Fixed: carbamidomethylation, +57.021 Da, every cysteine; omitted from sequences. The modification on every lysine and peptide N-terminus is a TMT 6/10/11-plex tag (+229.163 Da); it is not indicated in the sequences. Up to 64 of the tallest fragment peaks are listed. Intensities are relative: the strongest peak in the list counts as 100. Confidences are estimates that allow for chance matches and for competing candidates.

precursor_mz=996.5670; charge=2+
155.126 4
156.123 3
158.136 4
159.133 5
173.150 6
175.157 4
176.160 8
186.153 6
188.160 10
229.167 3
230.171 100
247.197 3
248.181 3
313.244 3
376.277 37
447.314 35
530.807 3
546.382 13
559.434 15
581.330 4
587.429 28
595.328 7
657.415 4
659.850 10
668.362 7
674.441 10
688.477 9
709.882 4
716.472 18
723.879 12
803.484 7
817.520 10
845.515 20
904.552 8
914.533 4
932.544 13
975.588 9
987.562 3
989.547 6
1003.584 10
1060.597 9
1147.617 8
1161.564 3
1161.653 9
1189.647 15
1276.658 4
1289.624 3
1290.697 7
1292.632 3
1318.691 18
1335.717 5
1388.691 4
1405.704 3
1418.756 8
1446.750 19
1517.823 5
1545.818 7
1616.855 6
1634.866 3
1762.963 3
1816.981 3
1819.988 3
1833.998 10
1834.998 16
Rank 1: KEESAGEEQVAK (0.99)
Modifications: only the fixed ones | Precursor mass error: +2.5 ppm | Matched intensity: 80% | Cleavages seen: 11 of 11 | Organism: Mus musculus | Order taken from the database: none
Annotated peaks:
376.277 y1
447.314 y2
546.382 y3
674.441 y4
803.484 y5
989.547 y7
1147.617 y9
1276.658 y10
1405.704 y11
587.429 b1
716.472 b2
845.515 b3
932.544 b4
1003.584 b5
1060.597 b6
530.807 b6^2
1189.647 b7
595.328 b7^2
1318.691 b8
659.850 b8^2
1446.750 b9
723.879 b9^2
1545.818 b10
1616.855 b11
657.415 y4-NH3
914.533 b4-H2O
559.434 a1
688.477 a2
817.520 a3
904.552 a4
975.588 a5
1161.653 a7
1290.697 a8
1418.756 a9
1517.823 a10
987.562 p-H2O^2
230.171 whole tag

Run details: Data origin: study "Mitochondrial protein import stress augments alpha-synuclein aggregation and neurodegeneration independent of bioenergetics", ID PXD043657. Organism(s): Mus musculus. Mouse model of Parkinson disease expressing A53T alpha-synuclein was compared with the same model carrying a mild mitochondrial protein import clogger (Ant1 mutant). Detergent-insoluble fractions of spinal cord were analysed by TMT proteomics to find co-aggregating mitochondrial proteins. enzyme=trypsin. For these measurements the instrument was Orbitrap Fusion Lumos.